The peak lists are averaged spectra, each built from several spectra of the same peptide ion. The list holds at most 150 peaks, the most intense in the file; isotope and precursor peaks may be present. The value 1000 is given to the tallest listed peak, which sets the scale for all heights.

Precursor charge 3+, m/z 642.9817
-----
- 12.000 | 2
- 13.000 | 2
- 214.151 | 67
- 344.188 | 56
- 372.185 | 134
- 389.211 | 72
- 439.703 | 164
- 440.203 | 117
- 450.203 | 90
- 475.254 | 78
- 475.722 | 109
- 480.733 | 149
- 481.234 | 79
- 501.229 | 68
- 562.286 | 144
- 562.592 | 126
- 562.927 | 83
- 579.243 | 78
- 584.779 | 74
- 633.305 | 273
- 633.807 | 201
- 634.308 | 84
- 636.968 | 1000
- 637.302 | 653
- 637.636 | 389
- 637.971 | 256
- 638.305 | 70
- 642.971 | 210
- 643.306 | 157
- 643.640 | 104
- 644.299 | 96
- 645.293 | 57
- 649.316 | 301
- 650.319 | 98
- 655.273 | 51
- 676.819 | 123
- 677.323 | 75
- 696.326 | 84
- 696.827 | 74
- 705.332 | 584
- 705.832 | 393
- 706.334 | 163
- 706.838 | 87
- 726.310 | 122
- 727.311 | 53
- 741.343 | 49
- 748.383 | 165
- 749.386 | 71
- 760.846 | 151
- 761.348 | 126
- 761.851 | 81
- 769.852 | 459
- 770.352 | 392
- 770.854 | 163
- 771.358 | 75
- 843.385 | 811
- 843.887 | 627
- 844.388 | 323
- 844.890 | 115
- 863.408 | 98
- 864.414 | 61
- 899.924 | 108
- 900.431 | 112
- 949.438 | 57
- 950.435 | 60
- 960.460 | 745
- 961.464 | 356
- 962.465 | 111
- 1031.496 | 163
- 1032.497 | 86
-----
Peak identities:
- 475.254: y4+
- 562.286: y5+
- 649.316: y6+
- 748.383: y7+
- 863.408: y8+
- 960.460: y9+
- 480.733: y9++
- 1031.496: y10+
- 584.779: y11++
- 633.305: y12++
- 676.819: y13++
- 705.332: y14++
- 769.852: y15++
- 843.385: y16++
- 562.592: y16+++
- 899.924: y17++
- 389.211: b3+
- 696.326: y14-H2O++
- 760.846: y15-H2O++
- 372.185: b3-NH3+
- 501.229: b4-NH3+
- 741.343: b7-H2O+
- 439.703: b8-H2O++
- 949.438: b9-H2O+
- 214.151: a2+
- 636.968: p-H2O+++
- 642.971: p+++
- 440.203: b8-H2O++ M+1
- 481.234: y9++ M+1
- 562.927: y16+++ M+1
- 633.807: y12++ M+1
- 634.308: y12++ M+2
- 637.302: p-H2O+++ M+1
- 637.636: p-H2O+++ M+2
- 637.971: p-H2O+++ M+3
- 643.306: p+++ M+1
- 643.640: p+++ M+2
- 650.319: y6+ M+1
- 677.323: y13++ M+1
- 696.827: y14-H2O++ M+1
- 705.832: y14++ M+1
- 706.334: y14++ M+2
- 706.838: y14++ M+3
- 749.386: y7+ M+1
- 761.348: y15-H2O++ M+1
- 761.851: y15-H2O++ M+2
- 770.352: y15++ M+1
- 770.854: y15++ M+2
- 771.358: y15++ M+3
- 843.887: y16++ M+1
- 844.388: y16++ M+2
- 844.890: y16++ M+3
- 864.414: y8+ M+1
- 900.431: y17++ M+1
- 950.435: b9-H2O+ M+1
- 961.464: y9+ M+1
- 962.465: y9+ M+2
- 1032.497: y10+ M+1
Peptide: QLFEGSPHAPDVSSSNVR (confidence 0.99)
Molecular formula: C82H127N25O29 | Share of listed intensity explained: 94%

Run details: The sample was sourced from Zea mays. Fragmented using CID.